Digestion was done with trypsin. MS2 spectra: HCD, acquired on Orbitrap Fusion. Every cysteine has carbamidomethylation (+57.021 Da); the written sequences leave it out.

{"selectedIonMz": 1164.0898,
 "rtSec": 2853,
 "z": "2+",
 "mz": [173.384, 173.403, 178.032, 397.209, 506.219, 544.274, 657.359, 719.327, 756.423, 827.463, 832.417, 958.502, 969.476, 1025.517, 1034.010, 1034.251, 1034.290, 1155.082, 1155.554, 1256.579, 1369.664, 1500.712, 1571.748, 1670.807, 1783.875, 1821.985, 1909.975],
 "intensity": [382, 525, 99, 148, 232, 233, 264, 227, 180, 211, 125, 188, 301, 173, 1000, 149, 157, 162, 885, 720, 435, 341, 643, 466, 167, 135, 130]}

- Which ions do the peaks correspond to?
  y(19)^2+ at 1034.010 | y(10) at 1155.554 | y(11) at 1256.579 | y(14) at 1571.748 | y(15) at 1670.807 | y(12) at 1369.664 | y(13) at 1500.712 | y(8) at 969.476 | b(6) at 657.359 | b(5) at 544.274 | y(4) at 506.219 | y(6) at 719.327 | b(8) at 827.463 | b(9) at 958.502 | b(7) at 756.423 | y(16) at 1783.875 | prec-18^2+ at 1155.082 | internal-LPDA at 397.209 | b(17) at 1821.985 | y(7) at 832.417

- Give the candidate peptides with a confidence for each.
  {"FLPDAIVAMLTGEHINVSEDR": "99%"}

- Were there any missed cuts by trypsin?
  There are none.

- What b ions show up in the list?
  b5, b6, b7, b8, b9 and b17.